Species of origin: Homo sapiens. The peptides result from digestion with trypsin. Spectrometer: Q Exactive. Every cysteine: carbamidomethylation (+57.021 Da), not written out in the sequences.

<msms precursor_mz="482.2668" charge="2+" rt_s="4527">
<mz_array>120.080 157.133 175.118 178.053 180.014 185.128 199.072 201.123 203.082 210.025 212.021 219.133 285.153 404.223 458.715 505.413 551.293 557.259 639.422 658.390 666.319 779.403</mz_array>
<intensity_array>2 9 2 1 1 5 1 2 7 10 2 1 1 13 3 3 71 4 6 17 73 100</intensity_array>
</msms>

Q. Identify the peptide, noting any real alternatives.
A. ALLDFGATR
Confidence in the match: firm

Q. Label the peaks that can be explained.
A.
175.118: y1
404.223: y4
551.293: y5
666.319: y6
779.403: y7
185.128: b2
157.133: a2
120.080: immonium F